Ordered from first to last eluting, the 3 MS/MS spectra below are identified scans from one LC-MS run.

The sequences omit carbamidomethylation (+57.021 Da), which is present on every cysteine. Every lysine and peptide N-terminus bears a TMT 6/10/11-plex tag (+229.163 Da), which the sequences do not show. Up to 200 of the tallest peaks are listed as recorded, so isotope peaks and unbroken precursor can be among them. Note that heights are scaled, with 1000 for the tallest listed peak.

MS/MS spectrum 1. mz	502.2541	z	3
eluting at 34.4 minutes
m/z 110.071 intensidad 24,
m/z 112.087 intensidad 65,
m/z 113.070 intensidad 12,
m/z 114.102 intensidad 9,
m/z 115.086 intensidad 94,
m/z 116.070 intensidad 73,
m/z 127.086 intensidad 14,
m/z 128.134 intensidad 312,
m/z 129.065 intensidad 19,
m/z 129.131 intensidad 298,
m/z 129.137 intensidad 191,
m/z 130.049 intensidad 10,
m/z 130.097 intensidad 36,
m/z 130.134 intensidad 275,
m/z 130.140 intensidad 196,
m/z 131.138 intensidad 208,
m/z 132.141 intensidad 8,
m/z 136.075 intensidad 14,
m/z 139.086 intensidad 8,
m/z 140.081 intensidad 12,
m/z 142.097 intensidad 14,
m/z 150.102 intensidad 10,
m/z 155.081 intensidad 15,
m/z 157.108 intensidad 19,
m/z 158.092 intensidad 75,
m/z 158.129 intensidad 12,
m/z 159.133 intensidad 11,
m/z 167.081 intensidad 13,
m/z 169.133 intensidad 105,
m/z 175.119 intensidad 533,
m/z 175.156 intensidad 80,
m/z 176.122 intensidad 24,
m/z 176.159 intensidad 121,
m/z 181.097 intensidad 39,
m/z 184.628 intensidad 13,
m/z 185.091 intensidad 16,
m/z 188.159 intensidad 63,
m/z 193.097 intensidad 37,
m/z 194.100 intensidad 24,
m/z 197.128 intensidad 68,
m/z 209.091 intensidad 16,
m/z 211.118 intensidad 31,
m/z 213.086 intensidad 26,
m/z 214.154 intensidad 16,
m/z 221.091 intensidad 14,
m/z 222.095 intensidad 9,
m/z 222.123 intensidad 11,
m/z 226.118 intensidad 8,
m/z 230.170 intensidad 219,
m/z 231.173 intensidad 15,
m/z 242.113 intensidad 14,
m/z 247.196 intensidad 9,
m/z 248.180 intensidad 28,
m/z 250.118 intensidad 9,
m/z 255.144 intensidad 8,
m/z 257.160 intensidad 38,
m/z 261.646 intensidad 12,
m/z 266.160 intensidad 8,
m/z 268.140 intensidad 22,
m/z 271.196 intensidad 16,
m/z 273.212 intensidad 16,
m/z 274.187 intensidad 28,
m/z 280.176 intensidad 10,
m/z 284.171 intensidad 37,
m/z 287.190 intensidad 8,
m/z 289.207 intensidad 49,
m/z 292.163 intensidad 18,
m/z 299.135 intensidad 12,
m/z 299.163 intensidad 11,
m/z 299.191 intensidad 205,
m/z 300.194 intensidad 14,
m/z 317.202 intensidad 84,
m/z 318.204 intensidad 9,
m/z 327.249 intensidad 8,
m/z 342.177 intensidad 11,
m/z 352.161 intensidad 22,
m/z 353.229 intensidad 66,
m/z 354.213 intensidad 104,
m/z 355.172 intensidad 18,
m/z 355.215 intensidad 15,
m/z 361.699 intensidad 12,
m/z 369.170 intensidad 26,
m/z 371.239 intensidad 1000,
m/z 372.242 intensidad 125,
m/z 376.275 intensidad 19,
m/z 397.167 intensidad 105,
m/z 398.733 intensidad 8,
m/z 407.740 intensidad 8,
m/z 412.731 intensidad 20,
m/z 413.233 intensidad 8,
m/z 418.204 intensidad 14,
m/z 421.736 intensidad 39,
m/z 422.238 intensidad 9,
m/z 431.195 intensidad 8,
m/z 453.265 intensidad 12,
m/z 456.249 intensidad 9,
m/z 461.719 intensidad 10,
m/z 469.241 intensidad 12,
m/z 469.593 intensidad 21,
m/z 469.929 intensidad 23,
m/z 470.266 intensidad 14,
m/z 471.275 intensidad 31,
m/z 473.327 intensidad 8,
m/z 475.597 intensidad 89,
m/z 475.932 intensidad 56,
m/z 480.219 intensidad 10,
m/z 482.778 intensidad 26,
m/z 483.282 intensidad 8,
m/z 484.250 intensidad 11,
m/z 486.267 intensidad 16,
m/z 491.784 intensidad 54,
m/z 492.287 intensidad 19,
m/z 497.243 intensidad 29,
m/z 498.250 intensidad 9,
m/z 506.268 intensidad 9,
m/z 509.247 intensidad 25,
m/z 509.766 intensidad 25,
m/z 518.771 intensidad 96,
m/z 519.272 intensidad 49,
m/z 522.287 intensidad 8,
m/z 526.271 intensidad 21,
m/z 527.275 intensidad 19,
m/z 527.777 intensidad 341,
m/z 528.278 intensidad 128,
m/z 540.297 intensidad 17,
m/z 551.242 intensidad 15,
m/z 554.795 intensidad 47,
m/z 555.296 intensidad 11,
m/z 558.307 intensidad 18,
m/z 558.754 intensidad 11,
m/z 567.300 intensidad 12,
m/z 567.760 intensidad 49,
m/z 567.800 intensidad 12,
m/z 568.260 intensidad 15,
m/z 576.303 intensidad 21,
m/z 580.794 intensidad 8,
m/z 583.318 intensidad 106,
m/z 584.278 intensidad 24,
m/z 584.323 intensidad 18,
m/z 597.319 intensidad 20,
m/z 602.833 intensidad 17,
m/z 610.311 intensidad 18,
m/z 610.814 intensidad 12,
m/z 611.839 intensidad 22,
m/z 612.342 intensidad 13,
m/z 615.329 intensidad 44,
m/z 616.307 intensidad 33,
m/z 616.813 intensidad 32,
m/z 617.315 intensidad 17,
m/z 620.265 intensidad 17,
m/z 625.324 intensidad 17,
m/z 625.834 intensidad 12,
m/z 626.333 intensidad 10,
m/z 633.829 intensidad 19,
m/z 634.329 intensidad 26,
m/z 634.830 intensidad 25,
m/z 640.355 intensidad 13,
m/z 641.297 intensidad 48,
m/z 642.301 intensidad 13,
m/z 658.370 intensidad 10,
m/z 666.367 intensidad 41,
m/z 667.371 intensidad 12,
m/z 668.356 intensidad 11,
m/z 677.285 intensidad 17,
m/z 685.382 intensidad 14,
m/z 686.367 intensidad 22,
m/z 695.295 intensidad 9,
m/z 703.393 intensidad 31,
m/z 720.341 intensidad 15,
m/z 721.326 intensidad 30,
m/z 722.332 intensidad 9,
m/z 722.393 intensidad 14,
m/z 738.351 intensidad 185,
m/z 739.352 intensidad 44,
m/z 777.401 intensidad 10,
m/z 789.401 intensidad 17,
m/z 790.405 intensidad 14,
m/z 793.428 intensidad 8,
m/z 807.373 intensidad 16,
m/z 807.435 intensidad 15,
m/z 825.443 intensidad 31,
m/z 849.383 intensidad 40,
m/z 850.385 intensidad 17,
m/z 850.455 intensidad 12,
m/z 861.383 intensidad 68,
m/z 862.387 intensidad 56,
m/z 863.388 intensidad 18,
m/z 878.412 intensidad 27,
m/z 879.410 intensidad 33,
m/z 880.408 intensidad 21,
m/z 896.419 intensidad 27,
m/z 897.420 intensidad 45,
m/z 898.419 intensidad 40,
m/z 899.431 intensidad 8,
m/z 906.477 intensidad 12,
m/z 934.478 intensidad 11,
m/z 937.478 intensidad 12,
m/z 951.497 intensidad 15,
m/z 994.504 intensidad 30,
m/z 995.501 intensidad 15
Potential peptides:
1) S[+79.9663]PGSGARPDPVR	0.99
Mods: phosphorylation on S1
Matched intensity: 57%
Protein: Probable ATP-dependent RNA helicase DDX10 (DDX10, Q13206)
Cleavage: one end was not made by the enzyme
Order not shown by the fragments: S4-G5, A6-R7
Peak assignments: Imm-R-NH3 112.087; int PG-CO 127.086; tag reporter 128.134; int GA 129.065; tag reporter 129.131; tag reporter 129.137; tag reporter 130.134; tag reporter 130.140; tag reporter 131.138; tag reporter M+1 132.141; int PG 155.081; y(1)-H2O 157.108; y(1)-NH3 158.092; int PV-CO 169.133; y(1) 175.119; y(1) M+1 176.122; int PD-CO 185.091; int PV 197.128; int PD 213.086; intact tag 230.170; intact tag M+1 231.173; int PGS 242.113; y(2)-NH3 257.160; y(2) 274.187; y(5)²⁺ 292.163; int PGSG 299.135; y(3)-H2O 353.229; y(3)-NH3 354.213; y(3)-NH3 M+1 355.215; y(6)-NH3²⁺ 361.699; a(1) 369.170; y(3) 371.239; y(3) M+1 372.242; b(1) 397.167; b(7)-H3PO4²⁺ 412.731; b(7)-H3PO4²⁺ M+1 413.233; b(3)-H3PO4 453.265; b(7)²⁺ 461.719; y(4)-NH3 469.241; p-H3PO4³⁺ 469.593; p-H3PO4³⁺ M+1 469.929; p-H3PO4³⁺ M+2 470.266; y(4) 486.267; y(10)²⁺ 506.268; b(9)-H3PO4²⁺ 518.771; b(9)-H3PO4²⁺ M+1 519.272; int PGSGAR 526.271; b(4)-H3PO4 540.297; b(3) 551.242; y(11)²⁺ 554.795; y(11)²⁺ M+1 555.296; b(9)-H2O²⁺ 558.754; b(10)-H3PO4²⁺ 567.300; b(9)²⁺ 567.760; b(10)-H3PO4²⁺ M+1 567.800; b(9)²⁺ M+1 568.260; y(5) 583.318; y(5) M+1 584.323; b(5)-H3PO4 597.319; b(4)-H2O 620.265; b(6)-H3PO4 668.356; b(5)-H2O 677.285; b(5) 695.295; y(6)-NH3 722.393; y(7)-NH3 793.428; y(8)-NH3 850.455; y(9)-NH3 937.478; y(10)-NH3 994.504; y(10)-NH3 M+1 995.501

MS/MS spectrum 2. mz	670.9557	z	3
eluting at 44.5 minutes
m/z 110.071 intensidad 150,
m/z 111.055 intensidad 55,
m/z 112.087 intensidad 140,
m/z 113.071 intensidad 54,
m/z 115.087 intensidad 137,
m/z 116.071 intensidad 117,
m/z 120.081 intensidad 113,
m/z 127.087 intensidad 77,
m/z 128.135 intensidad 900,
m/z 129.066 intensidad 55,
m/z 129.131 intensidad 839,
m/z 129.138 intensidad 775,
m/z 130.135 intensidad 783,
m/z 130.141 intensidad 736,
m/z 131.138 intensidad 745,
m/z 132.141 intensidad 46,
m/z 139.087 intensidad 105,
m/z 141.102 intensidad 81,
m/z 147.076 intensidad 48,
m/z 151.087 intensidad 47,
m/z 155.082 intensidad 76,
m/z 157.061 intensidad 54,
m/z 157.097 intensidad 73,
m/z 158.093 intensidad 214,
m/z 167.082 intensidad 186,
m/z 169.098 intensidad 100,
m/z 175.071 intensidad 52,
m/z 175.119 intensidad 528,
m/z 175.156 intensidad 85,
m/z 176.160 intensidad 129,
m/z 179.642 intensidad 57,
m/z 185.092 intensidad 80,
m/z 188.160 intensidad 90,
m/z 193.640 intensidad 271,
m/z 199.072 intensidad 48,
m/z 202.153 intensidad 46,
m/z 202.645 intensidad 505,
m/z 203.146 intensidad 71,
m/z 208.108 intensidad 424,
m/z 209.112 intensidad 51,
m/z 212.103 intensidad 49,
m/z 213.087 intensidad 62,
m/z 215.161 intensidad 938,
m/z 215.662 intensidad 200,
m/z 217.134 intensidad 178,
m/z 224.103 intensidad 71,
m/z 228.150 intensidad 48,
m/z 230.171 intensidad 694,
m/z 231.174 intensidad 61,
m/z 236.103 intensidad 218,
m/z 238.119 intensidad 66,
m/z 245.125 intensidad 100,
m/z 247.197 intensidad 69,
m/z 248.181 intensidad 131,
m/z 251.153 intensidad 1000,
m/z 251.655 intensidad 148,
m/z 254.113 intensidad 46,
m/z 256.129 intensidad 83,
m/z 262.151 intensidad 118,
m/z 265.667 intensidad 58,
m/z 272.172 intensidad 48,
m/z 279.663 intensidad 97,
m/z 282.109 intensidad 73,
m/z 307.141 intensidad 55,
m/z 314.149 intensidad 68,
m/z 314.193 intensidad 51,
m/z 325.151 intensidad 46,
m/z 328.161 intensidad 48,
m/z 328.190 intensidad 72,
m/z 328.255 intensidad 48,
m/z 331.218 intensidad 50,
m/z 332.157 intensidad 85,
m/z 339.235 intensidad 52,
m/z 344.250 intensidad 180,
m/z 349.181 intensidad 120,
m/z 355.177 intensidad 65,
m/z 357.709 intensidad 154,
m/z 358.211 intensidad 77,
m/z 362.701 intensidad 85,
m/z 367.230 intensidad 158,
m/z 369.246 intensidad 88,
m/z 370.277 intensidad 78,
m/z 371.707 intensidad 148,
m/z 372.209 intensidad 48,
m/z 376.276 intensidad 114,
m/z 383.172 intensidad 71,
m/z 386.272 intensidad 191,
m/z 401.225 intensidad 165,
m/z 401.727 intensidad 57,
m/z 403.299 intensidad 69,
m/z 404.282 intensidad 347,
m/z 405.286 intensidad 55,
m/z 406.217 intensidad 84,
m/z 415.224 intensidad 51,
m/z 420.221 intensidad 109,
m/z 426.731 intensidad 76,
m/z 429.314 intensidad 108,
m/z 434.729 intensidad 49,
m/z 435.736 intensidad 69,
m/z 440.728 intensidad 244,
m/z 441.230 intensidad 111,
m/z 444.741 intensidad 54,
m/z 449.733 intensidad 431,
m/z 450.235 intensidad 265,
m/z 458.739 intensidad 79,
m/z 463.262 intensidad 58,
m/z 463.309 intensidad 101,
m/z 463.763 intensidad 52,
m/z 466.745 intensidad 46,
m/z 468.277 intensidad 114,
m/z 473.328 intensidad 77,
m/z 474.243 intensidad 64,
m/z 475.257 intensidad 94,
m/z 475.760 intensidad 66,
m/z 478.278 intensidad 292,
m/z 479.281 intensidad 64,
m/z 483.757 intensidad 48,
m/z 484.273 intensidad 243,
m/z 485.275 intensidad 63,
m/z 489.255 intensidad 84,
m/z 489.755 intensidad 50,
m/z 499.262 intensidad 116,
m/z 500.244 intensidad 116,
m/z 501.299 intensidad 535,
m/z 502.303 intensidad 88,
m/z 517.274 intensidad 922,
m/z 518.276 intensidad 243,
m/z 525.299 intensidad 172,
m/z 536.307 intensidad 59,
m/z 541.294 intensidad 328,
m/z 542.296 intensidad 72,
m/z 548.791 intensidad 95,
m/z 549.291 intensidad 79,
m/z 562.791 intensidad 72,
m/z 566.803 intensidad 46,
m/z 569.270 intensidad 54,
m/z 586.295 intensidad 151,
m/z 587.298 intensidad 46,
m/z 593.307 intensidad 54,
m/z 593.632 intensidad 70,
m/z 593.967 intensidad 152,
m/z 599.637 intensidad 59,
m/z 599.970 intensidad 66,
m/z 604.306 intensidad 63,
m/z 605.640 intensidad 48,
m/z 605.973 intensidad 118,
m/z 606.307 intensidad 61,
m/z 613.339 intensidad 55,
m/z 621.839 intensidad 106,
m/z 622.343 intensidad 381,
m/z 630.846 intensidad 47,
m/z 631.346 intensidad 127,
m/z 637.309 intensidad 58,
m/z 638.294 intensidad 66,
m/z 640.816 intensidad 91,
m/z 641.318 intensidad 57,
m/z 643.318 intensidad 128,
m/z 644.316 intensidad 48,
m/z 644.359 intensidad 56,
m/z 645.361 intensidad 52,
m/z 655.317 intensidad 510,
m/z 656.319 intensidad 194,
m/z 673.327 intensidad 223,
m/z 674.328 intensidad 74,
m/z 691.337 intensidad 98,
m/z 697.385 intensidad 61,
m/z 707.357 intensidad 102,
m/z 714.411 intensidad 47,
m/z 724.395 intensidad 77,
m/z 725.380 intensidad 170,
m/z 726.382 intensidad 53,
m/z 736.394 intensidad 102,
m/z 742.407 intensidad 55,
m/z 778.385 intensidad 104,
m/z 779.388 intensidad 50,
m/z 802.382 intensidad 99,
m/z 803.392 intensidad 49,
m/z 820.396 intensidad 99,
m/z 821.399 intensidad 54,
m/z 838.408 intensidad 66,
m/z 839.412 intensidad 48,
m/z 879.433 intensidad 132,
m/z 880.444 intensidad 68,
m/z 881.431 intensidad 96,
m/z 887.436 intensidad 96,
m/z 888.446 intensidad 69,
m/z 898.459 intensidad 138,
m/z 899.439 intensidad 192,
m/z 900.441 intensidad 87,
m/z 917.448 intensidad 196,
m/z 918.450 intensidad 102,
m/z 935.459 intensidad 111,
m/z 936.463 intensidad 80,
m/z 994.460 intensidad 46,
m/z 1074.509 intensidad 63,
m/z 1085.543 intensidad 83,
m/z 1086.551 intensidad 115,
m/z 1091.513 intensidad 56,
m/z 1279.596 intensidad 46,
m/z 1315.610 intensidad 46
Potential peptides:
1) RN[+0.9840]GPS[+79.9663]S[+79.9663]SPFSSPASSR	0.90
Mods: deamidation on N2, phosphorylation on S5 and phosphorylation on S6
Matched intensity: 46%
Order not shown by the fragments: S5-S7
Peak assignments: Imm-R-NH3 112.087; Imm-F 120.081; tag reporter 128.135; tag reporter 129.131; tag reporter 129.138; tag reporter 130.135; tag reporter 130.141; tag reporter 131.138; tag reporter M+1 132.141; y(1)-NH3 158.093; y(1) 175.119; b(1)²⁺ 193.640; intact tag 230.171; intact tag M+1 231.174; int SPA-H2O 238.119; y(2)-NH3 245.125; b(2)²⁺ 251.153; b(2)²⁺ M+1 251.655; int SPA 256.129; y(2) 262.151; b(3)²⁺ 279.663; b(4)²⁺ 328.190; y(3)-NH3 332.157; y(3) 349.181; b(5)-H3PO4²⁺ 362.701; b(1) 386.272; y(4) 420.221; b(2)-NH3 484.273; b(2)-NH3 M+1 485.275; y(5)-H2O 499.262; y(5)-NH3 500.244; b(2) 501.299; b(2) M+1 502.303; y(5) 517.274; y(5) M+1 518.276; b(3)-NH3 541.294; b(3)-NH3 M+1 542.296; y(6)-H2O 586.295; y(6)-H2O M+1 587.298; y(6) 604.306; p-H3PO4³⁺ 638.294; y(7)-H2O 673.327; y(7)-H2O M+1 674.328; y(7) 691.337; b(5)-H3PO4 724.395; y(8)-H2O 820.396; y(8)-H2O M+1 821.399; y(8) 838.408; y(8) M+1 839.412; y(9)-H2O 917.448; y(9)-H2O M+1 918.450; y(9) 935.459; y(9) M+1 936.463; y(11)-H3PO4 1091.513

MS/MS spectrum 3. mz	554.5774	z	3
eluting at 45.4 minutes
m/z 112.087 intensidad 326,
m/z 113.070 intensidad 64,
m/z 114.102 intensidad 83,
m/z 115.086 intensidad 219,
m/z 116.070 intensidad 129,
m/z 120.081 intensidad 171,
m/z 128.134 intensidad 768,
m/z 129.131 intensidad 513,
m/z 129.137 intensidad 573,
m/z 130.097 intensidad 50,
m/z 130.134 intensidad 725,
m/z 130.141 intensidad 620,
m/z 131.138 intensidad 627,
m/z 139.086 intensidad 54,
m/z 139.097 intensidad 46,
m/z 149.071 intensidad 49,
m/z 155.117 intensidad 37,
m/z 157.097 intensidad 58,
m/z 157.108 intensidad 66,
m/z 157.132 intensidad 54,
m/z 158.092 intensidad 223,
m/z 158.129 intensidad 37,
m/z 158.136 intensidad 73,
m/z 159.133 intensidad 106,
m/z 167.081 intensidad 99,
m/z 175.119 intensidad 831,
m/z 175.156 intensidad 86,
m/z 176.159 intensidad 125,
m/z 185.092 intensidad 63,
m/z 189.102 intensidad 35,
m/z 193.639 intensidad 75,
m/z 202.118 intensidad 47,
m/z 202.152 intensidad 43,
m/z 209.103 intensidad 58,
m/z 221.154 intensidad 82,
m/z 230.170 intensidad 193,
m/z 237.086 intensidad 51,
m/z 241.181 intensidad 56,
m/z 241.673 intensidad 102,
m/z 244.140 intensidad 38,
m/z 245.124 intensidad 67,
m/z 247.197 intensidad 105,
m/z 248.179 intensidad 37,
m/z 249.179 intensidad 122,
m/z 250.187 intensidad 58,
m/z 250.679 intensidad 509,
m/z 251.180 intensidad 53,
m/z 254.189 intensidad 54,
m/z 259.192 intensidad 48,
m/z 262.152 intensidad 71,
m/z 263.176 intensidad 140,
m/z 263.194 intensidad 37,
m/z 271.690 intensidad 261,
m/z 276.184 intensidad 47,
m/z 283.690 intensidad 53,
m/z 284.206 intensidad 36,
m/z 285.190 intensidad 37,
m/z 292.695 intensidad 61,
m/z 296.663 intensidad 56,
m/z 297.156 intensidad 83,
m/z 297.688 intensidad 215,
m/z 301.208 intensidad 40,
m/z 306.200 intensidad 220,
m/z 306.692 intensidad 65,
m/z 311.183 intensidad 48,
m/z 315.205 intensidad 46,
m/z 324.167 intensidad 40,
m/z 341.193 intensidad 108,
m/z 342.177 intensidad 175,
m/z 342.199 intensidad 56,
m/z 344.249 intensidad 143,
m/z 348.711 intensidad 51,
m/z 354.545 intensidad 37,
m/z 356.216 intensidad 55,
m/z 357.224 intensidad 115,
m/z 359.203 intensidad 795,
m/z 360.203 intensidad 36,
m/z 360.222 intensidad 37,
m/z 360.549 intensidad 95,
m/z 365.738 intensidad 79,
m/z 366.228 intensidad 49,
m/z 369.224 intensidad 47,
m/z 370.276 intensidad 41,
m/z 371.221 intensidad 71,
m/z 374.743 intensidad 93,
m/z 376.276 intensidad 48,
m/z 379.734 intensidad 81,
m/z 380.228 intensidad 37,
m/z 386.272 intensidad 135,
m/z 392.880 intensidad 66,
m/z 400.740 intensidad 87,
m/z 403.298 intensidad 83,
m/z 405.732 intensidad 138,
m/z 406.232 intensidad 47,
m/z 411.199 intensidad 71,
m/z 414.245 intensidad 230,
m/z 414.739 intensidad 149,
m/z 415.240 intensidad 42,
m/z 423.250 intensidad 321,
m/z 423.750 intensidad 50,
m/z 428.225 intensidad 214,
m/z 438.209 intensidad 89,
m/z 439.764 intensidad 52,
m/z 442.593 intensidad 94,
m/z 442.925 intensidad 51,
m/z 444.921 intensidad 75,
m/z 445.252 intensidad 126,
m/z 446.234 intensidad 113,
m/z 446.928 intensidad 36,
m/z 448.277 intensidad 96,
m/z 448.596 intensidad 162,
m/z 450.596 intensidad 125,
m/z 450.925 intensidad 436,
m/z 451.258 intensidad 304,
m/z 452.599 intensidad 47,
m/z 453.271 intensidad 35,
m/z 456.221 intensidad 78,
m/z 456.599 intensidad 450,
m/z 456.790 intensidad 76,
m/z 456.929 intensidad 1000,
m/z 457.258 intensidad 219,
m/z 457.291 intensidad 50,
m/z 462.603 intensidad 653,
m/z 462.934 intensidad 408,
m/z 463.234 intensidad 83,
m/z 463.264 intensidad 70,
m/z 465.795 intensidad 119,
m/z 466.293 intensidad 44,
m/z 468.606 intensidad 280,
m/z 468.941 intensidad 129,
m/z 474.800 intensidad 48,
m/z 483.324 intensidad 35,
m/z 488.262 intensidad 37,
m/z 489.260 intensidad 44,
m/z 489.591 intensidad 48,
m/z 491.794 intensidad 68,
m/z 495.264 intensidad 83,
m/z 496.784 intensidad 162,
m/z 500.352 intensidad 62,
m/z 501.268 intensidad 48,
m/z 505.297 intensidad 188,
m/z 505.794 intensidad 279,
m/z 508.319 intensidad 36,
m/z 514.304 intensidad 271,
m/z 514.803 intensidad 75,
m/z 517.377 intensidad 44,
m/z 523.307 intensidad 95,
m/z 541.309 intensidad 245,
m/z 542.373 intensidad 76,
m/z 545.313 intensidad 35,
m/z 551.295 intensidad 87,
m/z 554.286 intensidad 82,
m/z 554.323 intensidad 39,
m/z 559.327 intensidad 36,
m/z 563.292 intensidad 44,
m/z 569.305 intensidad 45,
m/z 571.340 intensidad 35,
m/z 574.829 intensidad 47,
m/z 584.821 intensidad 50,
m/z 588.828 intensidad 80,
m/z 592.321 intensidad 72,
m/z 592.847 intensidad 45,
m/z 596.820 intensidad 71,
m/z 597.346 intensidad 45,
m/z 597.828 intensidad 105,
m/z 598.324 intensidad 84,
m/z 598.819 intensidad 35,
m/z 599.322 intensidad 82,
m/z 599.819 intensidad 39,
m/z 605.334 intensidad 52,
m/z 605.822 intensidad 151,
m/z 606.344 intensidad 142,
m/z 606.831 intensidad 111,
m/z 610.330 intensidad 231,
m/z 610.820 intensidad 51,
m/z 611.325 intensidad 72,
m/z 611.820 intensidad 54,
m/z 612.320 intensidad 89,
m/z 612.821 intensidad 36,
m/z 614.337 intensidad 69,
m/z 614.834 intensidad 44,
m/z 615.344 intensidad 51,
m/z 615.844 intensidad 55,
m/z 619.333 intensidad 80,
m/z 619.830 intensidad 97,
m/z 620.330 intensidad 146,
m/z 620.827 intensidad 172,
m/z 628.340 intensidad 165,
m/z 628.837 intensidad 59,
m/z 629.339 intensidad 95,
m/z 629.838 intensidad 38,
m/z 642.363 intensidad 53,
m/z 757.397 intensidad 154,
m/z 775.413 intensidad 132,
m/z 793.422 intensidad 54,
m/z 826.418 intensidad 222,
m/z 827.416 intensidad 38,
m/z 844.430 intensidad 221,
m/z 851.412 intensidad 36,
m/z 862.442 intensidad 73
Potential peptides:
1) RRS[+79.9663]FS[+79.9663]IS[+79.9663]PSR	0.99
Mods: phosphorylation on S3, phosphorylation on S5 and phosphorylation on S7
Matched intensity: 33%
Protein: Protein SON (SON, P18583)
Order not shown by the fragments: S3-S7
Peak assignments: Imm-R-NH3 112.087; Imm-F 120.081; tag reporter 128.134; tag reporter 129.131; tag reporter 129.137; tag reporter 130.134; tag reporter 130.141; tag reporter 131.138; y(1)-H2O 157.108; y(1)-NH3 158.092; y(1) 175.119; b(1)²⁺ 193.639; intact tag 230.170; y(2)-H2O 244.140; y(2)-NH3 245.124; y(2) 262.152; b(2)-NH3²⁺ 263.176; b(2)²⁺ 271.690; b(3)-H3PO4²⁺ 306.200; y(3)-H2O 341.193; y(3)-NH3 342.177; y(3)-H2O M+1 342.199; y(3) 359.203; y(3) M+1 360.203; b(4)-H3PO4²⁺ 379.734; b(1) 386.272; y(4)-H3PO4 428.225; b(5)-H3PO4²⁺ 463.234; y(5)-H3PO4 541.309; b(2) 542.373

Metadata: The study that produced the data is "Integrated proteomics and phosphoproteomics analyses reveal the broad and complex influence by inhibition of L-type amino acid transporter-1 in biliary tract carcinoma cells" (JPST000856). The sample was prepared from Homo sapiens. Sample details: strain: KKU-213; material: biliary tract cancer cells; extract: IMAC phosphopeptide enrichment. The proteins had been digested by trypsin. The data come from Q Exactive.